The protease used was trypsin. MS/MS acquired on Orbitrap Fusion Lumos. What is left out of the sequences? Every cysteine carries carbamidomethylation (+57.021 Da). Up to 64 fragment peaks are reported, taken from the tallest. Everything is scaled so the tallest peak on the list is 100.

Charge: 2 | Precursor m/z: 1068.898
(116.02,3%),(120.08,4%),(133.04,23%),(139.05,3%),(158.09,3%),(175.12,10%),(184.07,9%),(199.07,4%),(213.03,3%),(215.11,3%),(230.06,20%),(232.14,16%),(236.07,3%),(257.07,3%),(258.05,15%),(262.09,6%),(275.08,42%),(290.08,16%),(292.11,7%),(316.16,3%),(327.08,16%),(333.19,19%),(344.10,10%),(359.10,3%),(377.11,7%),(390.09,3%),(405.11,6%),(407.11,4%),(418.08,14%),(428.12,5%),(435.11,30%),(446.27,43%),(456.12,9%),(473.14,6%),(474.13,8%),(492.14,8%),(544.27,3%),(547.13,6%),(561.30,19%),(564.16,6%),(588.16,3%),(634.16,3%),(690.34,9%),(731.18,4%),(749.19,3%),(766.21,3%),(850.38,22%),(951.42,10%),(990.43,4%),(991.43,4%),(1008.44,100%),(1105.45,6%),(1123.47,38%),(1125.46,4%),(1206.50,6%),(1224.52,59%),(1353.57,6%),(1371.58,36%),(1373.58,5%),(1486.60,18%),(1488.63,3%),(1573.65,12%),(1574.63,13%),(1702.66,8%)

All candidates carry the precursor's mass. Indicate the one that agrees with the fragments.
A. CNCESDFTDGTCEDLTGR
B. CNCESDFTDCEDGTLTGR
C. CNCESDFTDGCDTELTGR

Selected: A, CNCESDFTDGTCEDLTGR. Matched b and y ions by option: 18 for A, 15 for B and 16 for C.

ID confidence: confident, 99%
Fragment annotation:
- 120.08: imm(F)
- 133.04: a1
- 158.09: y1-NH3
- 175.12: y1
- 215.11: y2-NH3
- 232.14: y2
- 257.07: b2-H2O
- 258.05: b2-NH3
- 262.09: int TC
- 275.08: b2
- 290.08: int CE
- 316.16: y3-NH3
- 333.19: y3
- 359.10: int CES-H2O
- 377.11: int CES
- 405.11: int CED
- 407.11: a3
- 418.08: b3-NH3
- 435.11: b3
- 446.27: y4
- 492.14: int CESD
- 544.27: y5-NH3
- 547.13: b4-NH3
- 561.30: y5
- 564.16: b4
- 634.16: b5-NH3
- 690.34: y6
- 749.19: b6-NH3
- 766.21: b6
- 850.38: y7
- 951.42: y8
- 990.43: y9-H2O
- 991.43: y9-H2O 13C
- 1008.44: y9
- 1105.45: y10-H2O
- 1123.47: y10
- 1206.50: y11-H2O
- 1224.52: y11
- 1353.57: y12-H2O
- 1371.58: y12
- 1486.60: y13
- 1573.65: y14